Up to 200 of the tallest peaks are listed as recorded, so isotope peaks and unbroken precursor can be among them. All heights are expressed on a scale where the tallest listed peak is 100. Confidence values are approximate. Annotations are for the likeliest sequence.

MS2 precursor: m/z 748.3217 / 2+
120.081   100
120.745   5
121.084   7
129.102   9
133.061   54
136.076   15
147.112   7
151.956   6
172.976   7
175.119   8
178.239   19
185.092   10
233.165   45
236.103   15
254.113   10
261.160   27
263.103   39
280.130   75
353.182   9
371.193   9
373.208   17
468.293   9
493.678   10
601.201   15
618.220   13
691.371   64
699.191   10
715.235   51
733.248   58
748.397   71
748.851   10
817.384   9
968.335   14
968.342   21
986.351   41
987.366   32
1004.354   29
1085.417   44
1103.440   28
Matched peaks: y1 = 133.061, y2 = 280.130, b5 = 618.220, b6 = 733.248, b9 = 1004.354, b10 = 1103.440, y2-NH3 = 263.103, b5-NH3 = 601.201, b6-H2O = 715.235, b9-H2O = 986.351, b10-H2O = 1085.417, int(PS) = 185.092, int(LF-CO) = 233.165, int(LF) = 261.160, int(PSSV) = 371.193, imm(F) = 120.081, imm(F) isotope = 121.084
Leading candidate: QMDNEDPSSVLFN (confidence 99%)
Elemental formula: C62H94N16O25S
Theoretical neutral mass: 1494.6297 Da
Residues whose order the peaks leave open: Q1-E5, P7-S9

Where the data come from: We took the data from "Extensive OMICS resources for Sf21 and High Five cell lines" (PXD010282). Species in the dataset: Spodoptera frugiperda and Trichoplusia ni. Sample details: strain: High Five; material: cells; extract: tryptic peptides, high pH reversed-phase prefractionated; method: MaxQuant Andromeda peak list, HCD FTMS. Cleavage enzyme: trypsin. Fragment m/z values are singly charged equivalents where a charge could be assigned, and as recorded otherwise.